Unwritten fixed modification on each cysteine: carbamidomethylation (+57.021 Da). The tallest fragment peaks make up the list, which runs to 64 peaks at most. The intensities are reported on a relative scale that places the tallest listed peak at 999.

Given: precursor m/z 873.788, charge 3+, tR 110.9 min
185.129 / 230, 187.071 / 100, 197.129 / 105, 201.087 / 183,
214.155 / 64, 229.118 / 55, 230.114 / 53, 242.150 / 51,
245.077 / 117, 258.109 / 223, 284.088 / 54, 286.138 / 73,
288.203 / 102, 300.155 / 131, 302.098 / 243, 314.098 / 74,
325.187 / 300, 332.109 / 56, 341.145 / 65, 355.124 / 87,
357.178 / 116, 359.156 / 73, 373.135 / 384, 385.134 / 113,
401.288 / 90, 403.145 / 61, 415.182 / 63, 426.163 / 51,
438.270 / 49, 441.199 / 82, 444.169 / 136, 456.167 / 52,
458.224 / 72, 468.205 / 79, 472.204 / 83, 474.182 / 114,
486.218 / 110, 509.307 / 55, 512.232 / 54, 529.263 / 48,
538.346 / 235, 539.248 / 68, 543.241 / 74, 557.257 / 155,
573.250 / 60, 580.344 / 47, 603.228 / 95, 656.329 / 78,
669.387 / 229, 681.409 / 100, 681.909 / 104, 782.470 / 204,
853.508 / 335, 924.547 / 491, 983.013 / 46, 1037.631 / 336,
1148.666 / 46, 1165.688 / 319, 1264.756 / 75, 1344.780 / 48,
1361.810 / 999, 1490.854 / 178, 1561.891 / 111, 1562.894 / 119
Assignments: 288.203 y2 +LR | 401.288 y3 +L | 538.346 y4 +H | 669.387 y5 +M | 782.470 y6 +L | 853.508 y7 +A | 924.547 y8 +A | 1037.631 y9 +L | 1165.688 y10 +Q | 1264.756 y11 +V | 1361.810 y12 +P | 681.409 y12++ | 1490.854 y13 +E | 1561.891 y14 +A | 185.129 b2 +AL | 300.155 b3 +D | 357.178 b4 +G | 486.218 b5 +E | 557.257 b6 +A | 656.329 b7 +V | 1148.666 y10-NH3 | 1344.780 y12-NH3 | 468.205 b5-H2O | 539.248 b6-H2O | 458.224 a5 | 529.263 a6 | 187.071 internal-GE | 197.129 internal-PV | 201.087 internal-EA | 214.155 internal-QL-CO | 229.118 internal-LD | 230.114 internal-SAA | 242.150 internal-QL | 245.077 internal-DE | 258.109 internal-GEA | 284.088 internal-DGE-H2O | 286.138 internal-LDG | 302.098 internal-DGE | 314.098 internal-DES-H2O | 325.187 internal-PVQ | 332.109 internal-DES | 359.156 internal-ESAA | 373.135 internal-DGEA | 403.145 internal-DESA | 415.182 internal-LDGE | 438.270 internal-PVQL | 509.307 internal-PVQLA | 580.344 internal-PVQLAA | 681.909 y12++ iso1 | 1562.894 y14 iso1
Top hit: ALDGEAVDESAAEPVQLAALMHLLR
ID confidence: 95%
Other possibilities: n/a
Modifications: none | Formula: C113H187N31O38S | Calculated mass: 2618.3374 Da | Intensity explained: 87% | Cleavages seen: 19 of 24 | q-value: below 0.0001

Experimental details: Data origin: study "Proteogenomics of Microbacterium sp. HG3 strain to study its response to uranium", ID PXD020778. Taxonomy: Microbacterium sp. Sample conditions: strain: HG3. Proteins were cut into peptides with trypsin. Spectrometer: Q Exactive HF.